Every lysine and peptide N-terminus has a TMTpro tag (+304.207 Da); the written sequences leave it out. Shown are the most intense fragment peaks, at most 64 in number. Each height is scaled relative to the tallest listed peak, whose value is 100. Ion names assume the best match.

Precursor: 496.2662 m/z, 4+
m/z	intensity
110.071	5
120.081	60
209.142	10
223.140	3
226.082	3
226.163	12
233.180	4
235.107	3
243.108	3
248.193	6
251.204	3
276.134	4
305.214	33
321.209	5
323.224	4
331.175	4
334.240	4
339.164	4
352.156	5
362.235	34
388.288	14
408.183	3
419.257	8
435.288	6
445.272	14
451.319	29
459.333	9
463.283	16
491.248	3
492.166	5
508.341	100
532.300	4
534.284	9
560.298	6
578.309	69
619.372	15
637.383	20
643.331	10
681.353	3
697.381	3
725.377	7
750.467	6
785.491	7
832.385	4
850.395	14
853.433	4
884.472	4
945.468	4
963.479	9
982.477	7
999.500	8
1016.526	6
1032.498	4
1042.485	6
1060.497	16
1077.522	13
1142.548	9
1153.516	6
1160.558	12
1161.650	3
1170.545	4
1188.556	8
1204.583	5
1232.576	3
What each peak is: no ion series assigned
Top hit: unidentified

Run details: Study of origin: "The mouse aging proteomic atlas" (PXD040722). The specimen is from Mus musculus. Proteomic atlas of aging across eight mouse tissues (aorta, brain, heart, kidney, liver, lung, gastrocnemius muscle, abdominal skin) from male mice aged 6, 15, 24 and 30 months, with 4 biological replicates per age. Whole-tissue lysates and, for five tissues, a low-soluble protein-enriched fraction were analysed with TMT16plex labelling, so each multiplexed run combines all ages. Sample details: strain: C57BL/6J; genotype: wild type; mixed in run: ages 6, 15, 24 and 30 months. Protease: trypsin. The mass spectrometer was Orbitrap Fusion Lumos.